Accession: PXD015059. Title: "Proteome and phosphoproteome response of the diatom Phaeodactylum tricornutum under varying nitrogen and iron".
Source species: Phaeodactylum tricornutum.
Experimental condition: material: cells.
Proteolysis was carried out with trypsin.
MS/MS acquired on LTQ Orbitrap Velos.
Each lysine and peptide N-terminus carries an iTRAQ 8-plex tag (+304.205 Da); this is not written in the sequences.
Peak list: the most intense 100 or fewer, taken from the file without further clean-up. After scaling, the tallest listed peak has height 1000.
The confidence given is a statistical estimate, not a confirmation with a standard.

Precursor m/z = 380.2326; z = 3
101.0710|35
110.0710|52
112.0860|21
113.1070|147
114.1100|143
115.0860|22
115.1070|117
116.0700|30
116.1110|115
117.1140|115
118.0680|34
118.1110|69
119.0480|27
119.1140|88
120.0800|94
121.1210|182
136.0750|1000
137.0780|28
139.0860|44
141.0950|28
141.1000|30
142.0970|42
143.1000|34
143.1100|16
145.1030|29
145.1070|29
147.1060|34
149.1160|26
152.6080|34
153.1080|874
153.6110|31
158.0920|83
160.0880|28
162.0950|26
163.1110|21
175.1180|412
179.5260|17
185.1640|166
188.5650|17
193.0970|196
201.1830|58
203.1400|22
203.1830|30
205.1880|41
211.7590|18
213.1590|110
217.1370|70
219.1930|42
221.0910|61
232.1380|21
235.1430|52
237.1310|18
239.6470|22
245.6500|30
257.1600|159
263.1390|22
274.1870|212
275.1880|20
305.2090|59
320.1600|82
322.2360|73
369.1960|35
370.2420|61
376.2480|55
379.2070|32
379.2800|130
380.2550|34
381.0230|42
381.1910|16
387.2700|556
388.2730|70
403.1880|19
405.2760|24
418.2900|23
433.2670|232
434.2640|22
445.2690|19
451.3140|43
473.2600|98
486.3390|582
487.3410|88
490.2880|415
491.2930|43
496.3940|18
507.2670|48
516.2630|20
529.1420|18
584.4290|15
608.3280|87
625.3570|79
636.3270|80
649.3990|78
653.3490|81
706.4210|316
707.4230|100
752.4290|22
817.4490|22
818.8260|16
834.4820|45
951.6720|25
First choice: QGYVIVR
Estimated confidence: 0.99
Runners-up: none in contention
PTMs: only the fixed ones
Chemical formula: C45[13C]7H87N14[15N]O13
Monoisotopic mass: 1137.6813 Da
Precursor error: -4.7 ppm
Matched intensity: 71%
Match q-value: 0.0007
Taxon: Phaeodactylum tricornutum
Observed mass: 1137.676 Da
Residues whose order the peaks leave open: none
Identified fragments:
175.1180  y1
274.1870  y2
387.2700  y3
486.3390  y4
649.3990  y5
217.1370  y5^3+
706.4210  y6
433.2670  b1
490.2880  b2
653.3490  b3
752.4290  b4
158.0920  y1-NH3
257.1600  y2-NH3
370.2420  y3-NH3
473.2600  b2-NH3
636.3270  b3-NH3
405.2760  a1
625.3570  a3
185.1640  internal-VI-CO
193.0970  internal-GY-CO
213.1590  internal-VI
221.0910  internal-GY
235.1430  internal-YV-CO
263.1390  internal-YV
320.1600  internal-GYV
101.0710  Imm-Q
112.0860  Imm-R-NH3
136.0750  Imm-Y
305.2090  whole tag
113.1070  reporter
114.1100  reporter
115.1070  reporter
116.1110  reporter
117.1140  reporter
118.1110  reporter
119.1140  reporter
121.1210  reporter
137.0780  Imm-Y isotope
275.1880  y2 isotope
388.2730  y3 isotope
487.3410  y4 isotope
491.2930  b2 isotope
707.4230  y6 isotope